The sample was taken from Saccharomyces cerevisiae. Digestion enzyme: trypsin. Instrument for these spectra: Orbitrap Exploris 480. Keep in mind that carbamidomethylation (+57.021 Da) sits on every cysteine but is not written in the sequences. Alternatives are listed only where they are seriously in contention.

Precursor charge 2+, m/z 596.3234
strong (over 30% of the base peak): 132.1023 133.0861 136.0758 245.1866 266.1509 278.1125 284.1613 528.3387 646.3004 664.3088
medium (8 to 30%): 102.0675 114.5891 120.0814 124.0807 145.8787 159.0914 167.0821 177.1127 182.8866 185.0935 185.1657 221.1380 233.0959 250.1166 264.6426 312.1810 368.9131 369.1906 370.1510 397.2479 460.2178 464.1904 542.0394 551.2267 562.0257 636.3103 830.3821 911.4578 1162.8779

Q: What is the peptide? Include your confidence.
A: YNWSLPSVLL (0.99)

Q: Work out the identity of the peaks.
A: 245.1866 y2; 278.1125 b2; 136.0758 immonium Y; 284.1613 PSV internal; 132.1023 y1; 646.3004 b5-18; 266.1509 PSV-18 internal; 664.3088 b5; 528.3387 y5; 464.1904 b3; 159.0914 immonium W; 185.0935 PS internal; 551.2267 b4; 830.3821 b7-18; 636.3103 a5; 250.1166 a2; 167.0821 PS-18 internal

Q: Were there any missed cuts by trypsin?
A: None present.

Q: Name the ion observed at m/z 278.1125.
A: The identity of the m/z 278.1125 peak is b2: the first 2 residues (YN), charge 1+.